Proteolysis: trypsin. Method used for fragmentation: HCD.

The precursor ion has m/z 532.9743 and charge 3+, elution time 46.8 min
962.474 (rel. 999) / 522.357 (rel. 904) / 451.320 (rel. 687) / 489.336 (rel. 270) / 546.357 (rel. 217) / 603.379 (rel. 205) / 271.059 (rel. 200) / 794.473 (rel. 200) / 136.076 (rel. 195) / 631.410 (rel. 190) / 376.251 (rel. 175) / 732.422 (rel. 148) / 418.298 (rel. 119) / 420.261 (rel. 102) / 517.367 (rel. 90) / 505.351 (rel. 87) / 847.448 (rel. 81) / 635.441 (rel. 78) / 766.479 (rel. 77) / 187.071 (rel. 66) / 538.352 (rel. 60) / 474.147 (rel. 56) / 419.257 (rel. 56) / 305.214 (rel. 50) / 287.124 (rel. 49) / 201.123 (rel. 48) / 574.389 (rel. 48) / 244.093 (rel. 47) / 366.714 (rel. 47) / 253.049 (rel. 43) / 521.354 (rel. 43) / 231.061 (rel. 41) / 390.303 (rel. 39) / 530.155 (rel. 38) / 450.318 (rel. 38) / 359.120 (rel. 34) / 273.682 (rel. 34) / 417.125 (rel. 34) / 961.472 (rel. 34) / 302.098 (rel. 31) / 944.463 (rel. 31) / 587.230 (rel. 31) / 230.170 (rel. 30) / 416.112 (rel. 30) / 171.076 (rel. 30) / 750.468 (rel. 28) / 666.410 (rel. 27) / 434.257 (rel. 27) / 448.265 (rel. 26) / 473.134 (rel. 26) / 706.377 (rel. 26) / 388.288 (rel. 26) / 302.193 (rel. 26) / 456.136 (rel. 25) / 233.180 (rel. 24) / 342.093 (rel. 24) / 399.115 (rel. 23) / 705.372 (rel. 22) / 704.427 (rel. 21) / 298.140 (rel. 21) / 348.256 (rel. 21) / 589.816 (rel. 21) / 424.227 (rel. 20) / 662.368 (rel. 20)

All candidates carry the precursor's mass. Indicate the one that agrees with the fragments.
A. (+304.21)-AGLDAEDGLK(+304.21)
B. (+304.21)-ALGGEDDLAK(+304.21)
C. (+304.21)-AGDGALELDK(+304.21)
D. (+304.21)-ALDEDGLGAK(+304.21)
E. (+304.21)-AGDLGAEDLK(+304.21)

Answer: B
The b and y ion matches total 4 for A, 11 for B, 2 for C, 4 for D and 2 for E.

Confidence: 99%
Peaks accounted for: 187.07 [internal GE] | 231.06 [internal DD] | 244.09 [internal GGE] | 302.10 [internal GED] | 305.21 [whole tag] | 348.26 [a1] | 359.12 [internal GGED] | 376.25 [b1] | 417.13 [internal GEDD] | 451.32 [y1] | 489.34 [b2] | 522.36 [y2] | 546.36 [b3] | 603.38 [b4] | 635.44 [y3] | 704.43 [a5] | 732.42 [b5] | 750.47 [y4] | 847.45 [b6] | 944.46 [b7-H2O] | 962.47 [b7]